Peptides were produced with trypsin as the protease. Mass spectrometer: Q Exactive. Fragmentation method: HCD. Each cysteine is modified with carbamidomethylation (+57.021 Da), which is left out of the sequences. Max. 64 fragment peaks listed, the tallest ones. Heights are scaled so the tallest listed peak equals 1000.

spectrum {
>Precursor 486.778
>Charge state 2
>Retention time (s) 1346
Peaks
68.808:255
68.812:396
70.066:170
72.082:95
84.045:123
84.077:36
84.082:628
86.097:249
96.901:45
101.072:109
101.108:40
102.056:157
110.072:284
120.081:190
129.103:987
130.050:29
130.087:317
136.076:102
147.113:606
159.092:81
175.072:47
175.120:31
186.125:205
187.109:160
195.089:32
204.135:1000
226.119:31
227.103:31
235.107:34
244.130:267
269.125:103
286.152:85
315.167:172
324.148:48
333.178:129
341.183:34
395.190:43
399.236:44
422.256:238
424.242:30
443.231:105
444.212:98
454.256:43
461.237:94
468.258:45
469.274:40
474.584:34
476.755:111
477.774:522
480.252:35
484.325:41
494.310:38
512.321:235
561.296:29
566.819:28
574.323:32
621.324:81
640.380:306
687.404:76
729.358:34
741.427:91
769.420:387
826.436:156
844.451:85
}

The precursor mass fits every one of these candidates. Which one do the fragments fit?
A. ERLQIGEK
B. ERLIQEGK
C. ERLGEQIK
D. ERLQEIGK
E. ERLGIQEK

Option B. Matches among the b and y ions: 9 for A, 13 for B, 7 for C, 9 for D and 7 for E.

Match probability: 0.99
Marked peaks: {"immonium E-H2O": 84.045, "immonium K-NH3": 84.082, "immonium L/I": 86.097, "immonium Q": 101.072, "immonium K": 101.108, "a1": 102.056, "y1-H2O": 129.103, "y1-NH3": 130.087, "y1": 147.113, "y2-H2O": 186.125, "y2-NH3": 187.109, "y2": 204.135, "b2-NH3": 269.125, "b2": 286.152, "y3-H2O": 315.167, "y3": 333.178, "b3": 399.236, "y7++": 422.256, "y4-H2O": 443.231, "y4-NH3": 444.212, "y4": 461.237, "precursor-H2O++": 477.774, "a4": 484.325, "b4-H2O": 494.310, "b4": 512.321, "y5": 574.323, "b5": 640.380, "y6": 687.404, "a6": 741.427, "b6": 769.420, "b7": 826.436}